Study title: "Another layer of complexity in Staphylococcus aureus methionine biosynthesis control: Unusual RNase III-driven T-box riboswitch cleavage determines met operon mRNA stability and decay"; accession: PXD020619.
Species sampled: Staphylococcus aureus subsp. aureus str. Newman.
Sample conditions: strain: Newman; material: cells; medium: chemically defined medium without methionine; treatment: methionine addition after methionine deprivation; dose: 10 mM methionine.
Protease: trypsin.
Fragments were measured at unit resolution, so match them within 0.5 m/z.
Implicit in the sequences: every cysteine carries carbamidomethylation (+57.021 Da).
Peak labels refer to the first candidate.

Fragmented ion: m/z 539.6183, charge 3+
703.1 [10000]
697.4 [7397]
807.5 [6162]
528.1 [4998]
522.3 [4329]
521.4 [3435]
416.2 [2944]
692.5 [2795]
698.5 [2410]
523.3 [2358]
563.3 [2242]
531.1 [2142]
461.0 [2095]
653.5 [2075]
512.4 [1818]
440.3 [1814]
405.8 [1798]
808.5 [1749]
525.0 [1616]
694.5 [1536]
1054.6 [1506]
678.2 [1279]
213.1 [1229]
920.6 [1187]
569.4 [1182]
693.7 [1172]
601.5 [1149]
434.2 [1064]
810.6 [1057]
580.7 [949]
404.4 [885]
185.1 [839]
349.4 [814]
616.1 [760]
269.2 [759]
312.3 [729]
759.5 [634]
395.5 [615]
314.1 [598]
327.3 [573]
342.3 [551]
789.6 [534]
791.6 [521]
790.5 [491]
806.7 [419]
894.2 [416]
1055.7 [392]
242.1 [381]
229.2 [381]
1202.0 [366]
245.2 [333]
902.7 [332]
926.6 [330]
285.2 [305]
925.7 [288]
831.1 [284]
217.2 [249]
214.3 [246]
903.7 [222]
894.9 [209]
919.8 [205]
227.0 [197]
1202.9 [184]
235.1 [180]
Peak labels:
ion	m/z
y2	269.2
y3	416.2
y4	563.3
y5	692.5
y6	807.5
y6^2	404.4
y7	920.6
y7^2	461.0
y8^2	525.0
y11^2	653.5
y12^2	703.1
y13^2	759.5
b2	213.1
b3	312.3
b5	440.3
b6	569.4
b7	697.4
b7^2	349.4
b8	810.6
b8^2	405.8
b9	925.7
b10	1054.6
b10^2	528.1
b11^2	601.5
a2 or b4^2	185.1
b7 13C	698.5
y6 13C	808.5
b10 13C	1055.7
Likeliest peptide: VLVGAEQLDEFFNK(+8)
Probability correct: 99%
Formula: C68[13C]6H113N15[15N]2O23; Calculated mass: 1615.8337 Da; Error: -0.4 ppm; Share of listed intensity explained: 68%; Precursor neutral mass: 1615.833 Da; Residues the ladder does not order: G4-A5, N13-K14